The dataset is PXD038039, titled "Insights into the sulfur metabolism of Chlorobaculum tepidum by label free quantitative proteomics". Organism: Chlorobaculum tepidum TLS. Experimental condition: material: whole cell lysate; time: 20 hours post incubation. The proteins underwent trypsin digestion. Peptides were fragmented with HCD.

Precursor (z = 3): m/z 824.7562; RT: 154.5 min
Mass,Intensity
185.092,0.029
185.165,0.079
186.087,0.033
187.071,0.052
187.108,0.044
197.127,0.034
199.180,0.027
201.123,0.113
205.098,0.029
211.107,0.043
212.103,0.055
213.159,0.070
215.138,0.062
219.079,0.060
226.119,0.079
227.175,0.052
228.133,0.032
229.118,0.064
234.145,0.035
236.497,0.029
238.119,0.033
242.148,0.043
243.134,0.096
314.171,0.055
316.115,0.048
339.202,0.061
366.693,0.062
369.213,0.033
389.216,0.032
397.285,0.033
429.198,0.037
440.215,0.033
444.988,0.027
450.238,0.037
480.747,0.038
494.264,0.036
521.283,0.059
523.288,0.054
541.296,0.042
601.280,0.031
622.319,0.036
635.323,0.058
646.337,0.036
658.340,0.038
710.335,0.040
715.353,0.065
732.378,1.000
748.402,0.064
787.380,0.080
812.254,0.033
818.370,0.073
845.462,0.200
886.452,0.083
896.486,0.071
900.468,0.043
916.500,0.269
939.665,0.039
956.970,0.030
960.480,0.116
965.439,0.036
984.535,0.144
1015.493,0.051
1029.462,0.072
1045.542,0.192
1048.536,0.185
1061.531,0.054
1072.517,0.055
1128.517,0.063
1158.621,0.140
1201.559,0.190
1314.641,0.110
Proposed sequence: AKEESIEVEGEILEALPNAQFR, probability 0.99
Mods: none
Precursor error: -3.1 ppm
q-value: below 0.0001
From protein: Translation initiation factor IF-1 (infA, Q8KAJ3)
Species: Chlorobaculum tepidum
Stretches of unproven order: A1-I6, A19-R22
Assignments: 521.283 y4, 635.323 y5, 732.378 y6, 366.693 y6²⁺, 845.462 y7, 916.500 y8, 1045.542 y9, 1158.621 y10, 658.340 b6, 787.380 b7, 886.452 b8, 1015.493 b9, 1072.517 b10, 1201.559 b11, 601.280 b11²⁺, 1314.641 b12, 715.353 y6-NH3, 440.215 b4-H2O, 186.087 internal NA, 187.071 internal EG, 199.180 internal IL-CO, 201.123 internal SI, 211.107 internal EV-H2O, 212.103 internal PN, 215.138 internal IE-CO, 227.175 internal IL, 229.118 internal EV, 243.134 internal IE, 314.171 internal LEA, 316.115 internal EGE, 429.198 internal EGEI